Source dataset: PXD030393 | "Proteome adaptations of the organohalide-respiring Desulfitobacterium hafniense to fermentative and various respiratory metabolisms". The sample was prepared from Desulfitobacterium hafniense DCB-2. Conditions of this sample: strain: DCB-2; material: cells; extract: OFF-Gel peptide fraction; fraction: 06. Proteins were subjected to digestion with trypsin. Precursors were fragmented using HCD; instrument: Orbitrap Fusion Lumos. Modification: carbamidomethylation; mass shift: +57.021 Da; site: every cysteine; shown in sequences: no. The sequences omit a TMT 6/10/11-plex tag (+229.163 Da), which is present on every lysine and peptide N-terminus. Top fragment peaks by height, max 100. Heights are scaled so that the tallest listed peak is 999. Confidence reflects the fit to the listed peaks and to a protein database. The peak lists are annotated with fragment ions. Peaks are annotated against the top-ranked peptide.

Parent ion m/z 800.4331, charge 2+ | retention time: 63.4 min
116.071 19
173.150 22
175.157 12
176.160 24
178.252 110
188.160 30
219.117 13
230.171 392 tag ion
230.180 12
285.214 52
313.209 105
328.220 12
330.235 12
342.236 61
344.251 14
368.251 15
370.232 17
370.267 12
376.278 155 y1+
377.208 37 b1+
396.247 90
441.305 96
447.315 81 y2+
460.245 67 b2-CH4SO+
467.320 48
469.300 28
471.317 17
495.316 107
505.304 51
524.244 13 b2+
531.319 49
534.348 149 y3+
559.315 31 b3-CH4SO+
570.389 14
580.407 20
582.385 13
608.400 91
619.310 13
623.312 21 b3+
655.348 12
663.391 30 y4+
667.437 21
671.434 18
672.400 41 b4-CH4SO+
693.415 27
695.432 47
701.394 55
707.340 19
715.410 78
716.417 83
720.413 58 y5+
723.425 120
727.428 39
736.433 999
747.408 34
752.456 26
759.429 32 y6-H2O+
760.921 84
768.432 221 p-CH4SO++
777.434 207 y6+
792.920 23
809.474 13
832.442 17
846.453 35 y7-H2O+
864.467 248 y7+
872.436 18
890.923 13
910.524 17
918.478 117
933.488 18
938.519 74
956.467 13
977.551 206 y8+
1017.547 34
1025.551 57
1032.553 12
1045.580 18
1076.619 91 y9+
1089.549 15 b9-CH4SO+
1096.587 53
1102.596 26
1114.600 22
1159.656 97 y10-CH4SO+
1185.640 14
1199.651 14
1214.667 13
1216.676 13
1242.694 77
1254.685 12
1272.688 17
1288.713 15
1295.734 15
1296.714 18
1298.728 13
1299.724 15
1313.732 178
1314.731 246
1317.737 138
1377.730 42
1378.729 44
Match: M[Oxidation]M[Oxidation]VLSGGESAK, 99%
Mods: oxidation on M1 and oxidation on M2
Error: +6.4 ppm
Explained intensity: 34%
Bond coverage: 10 of 10
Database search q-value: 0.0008
Order taken from the database: none